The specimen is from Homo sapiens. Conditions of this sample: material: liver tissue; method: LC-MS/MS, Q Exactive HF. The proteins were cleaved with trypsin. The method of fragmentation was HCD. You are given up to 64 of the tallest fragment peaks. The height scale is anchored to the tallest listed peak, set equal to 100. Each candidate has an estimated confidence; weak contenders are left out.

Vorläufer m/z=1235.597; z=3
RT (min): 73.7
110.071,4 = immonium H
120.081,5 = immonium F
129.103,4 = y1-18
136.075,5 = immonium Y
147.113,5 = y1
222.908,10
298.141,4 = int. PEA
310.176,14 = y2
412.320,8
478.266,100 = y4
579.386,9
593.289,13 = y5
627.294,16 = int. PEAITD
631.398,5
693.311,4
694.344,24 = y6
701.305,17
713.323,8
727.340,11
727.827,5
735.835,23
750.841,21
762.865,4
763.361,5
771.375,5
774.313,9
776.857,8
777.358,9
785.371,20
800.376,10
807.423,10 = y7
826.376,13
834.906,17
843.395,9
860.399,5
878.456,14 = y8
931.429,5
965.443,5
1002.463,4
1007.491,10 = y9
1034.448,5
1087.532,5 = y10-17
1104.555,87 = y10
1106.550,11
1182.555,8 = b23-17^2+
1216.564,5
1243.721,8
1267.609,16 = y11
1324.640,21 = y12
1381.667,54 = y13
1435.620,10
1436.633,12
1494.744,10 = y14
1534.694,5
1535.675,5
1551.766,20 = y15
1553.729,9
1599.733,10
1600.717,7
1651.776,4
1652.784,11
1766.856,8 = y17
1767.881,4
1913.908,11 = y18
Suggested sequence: [+42.0106]-M[+15.9949]KGYSFGHPSSVAGEVVFNTGLGGYPEAITDPAYK
Est. probability: 0.90
Modifications: acetylation on the N-terminus and oxidation on M1
Calculated monoisotopic mass: 3703.7505 Da
Cleavages seen: 16 of 34
Protein's organism: Homo sapiens
Residues whose order the peaks leave open: M1-V17, N19-T20, P32-A33